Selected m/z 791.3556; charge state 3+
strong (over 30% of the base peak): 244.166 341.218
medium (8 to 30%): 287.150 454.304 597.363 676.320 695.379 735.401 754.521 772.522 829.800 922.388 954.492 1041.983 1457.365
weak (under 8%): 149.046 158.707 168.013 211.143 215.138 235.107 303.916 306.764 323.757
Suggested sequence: FRWGEMDEDDDFDFLLPPK [good]
Modifications: none | Formula: C109H150N24O34S | Theoretical neutral mass: 2371.0467 Da | Mass error: -0.7 ppm | Intensity explained: 58% | Order taken from the database: F1-E5, M6-D7, E8-D13, F14-L15, P18-K19
Peak identities: {"244.166": "y2", "341.218": "y3", "454.304": "y4", "676.320": "b5", "922.388": "b7", "829.800": "b13^2", "287.150": "b2-NH3", "211.143": "int LP"}

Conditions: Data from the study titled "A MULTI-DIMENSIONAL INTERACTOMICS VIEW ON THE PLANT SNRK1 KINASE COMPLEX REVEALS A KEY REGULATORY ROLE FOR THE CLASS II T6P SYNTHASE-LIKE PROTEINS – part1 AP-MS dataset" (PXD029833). Taxonomy: Arabidopsis thaliana. Proteins were digested with trypsin.